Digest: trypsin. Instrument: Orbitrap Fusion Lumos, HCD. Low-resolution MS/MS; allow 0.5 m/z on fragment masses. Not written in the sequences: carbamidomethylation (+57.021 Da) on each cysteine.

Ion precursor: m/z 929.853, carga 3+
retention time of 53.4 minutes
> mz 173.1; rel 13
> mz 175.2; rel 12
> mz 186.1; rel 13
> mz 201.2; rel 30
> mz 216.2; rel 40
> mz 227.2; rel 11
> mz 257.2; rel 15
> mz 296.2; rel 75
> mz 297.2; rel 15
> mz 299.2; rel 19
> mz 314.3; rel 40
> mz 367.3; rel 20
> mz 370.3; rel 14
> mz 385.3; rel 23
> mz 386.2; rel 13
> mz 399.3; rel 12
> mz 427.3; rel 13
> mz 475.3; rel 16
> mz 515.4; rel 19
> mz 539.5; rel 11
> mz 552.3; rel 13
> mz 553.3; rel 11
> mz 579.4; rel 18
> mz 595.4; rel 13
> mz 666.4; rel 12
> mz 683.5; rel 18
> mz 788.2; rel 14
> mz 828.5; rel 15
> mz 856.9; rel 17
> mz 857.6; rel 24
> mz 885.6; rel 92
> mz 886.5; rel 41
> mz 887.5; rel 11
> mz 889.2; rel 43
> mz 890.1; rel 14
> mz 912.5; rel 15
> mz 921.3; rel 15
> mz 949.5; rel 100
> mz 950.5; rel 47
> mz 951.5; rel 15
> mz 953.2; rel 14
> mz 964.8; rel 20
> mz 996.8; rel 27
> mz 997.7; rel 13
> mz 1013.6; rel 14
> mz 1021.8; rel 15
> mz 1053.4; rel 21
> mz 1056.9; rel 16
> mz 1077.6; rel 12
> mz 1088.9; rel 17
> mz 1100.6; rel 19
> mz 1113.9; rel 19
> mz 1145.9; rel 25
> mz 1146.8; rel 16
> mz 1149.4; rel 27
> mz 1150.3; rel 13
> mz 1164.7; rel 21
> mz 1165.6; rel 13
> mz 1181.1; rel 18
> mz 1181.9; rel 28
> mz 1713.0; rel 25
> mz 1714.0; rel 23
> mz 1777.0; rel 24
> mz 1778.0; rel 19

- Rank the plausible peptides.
  LSLLANALSKPTLTSLSKPTGDM[Oxidation]VASR
Confidence: very strong

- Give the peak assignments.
  175.2 → y1
579.4 → y5
949.5 → y9
475.3 → y9^2
1077.6 → y10
539.5 → y10^2
1164.7 → y11
1777.0 → y17
889.2 → y17^2
953.2 → y18^2
996.8 → y19^2
1053.4 → y20^2
1088.9 → y21^2
1145.9 → y22^2
1181.1 → y23^2
788.2 → y23^3
201.2 → b2
314.3 → b3
427.3 → b4
683.5 → b7
296.2 → b3-18
595.4 → b6-17
666.4 → b7-17
173.1 → a2
950.5 → y9 M+1
1165.6 → y11 M+1
1778.0 → y17 M+1

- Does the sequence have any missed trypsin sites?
  Missed sites: 0.

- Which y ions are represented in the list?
  y1, y5, y9, y10, y11, y17, y18, y19, y20, y21, y22 and y23.

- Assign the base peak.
  mz=949.5; ion=y9; description=the last 9 residues (PTGDMVASR), charge 1+

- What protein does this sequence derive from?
  Gim5A protein (Tb09.211.2730, Q38DN1), residues 61 to 87; number of other genes with the same peptide: 1.